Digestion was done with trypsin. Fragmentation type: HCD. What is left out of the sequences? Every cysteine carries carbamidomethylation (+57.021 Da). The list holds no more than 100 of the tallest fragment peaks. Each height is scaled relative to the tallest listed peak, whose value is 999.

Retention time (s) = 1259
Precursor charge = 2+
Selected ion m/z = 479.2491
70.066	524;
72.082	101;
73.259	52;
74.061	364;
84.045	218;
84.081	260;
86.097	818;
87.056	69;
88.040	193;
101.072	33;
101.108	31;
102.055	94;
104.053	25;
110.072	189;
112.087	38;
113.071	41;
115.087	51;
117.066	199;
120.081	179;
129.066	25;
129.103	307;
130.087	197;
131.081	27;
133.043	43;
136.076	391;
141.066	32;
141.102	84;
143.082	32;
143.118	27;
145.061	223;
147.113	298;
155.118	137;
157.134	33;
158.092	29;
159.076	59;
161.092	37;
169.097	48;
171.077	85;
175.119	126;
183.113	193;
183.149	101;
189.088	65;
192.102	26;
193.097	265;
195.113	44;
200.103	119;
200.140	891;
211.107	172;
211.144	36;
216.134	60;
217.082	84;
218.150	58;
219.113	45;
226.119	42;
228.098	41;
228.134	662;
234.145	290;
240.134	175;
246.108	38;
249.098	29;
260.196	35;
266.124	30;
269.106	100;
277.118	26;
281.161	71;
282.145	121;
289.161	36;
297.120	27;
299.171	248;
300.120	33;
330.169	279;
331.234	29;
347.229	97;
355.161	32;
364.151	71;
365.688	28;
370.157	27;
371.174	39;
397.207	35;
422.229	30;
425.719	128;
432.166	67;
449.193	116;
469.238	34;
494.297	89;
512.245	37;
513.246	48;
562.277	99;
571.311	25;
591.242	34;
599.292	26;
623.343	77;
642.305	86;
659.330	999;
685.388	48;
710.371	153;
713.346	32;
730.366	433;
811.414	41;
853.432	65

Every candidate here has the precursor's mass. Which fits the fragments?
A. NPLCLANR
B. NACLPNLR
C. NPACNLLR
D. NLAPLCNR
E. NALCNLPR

Answer: D
How many b and y ions does each candidate match? 3 for A, 2 for B, 2 for C, 11 for D and 5 for E.

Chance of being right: 90%
Annotated peaks: 175.119 y1; 289.161 y2; 449.193 y3; 562.277 y4; 659.330 y5; 330.169 y5++; 730.366 y6; 365.688 y6++; 422.229 y7++; 228.134 b2; 299.171 b3; 158.092 y1-NH3; 432.166 y3-NH3; 642.305 y5-NH3; 713.346 y6-NH3; 211.107 b2-NH3; 281.161 b3-H2O; 282.145 b3-NH3; 87.056 a1; 200.140 a2; 141.102 internal-AP-CO; 169.097 internal-AP; 183.149 internal-PL-CO; 211.144 internal-PL; 371.174 internal-PLC; 70.066 immonium P; 86.097 immonium L/I; 112.087 immonium R-NH3; 133.043 immonium C(cam)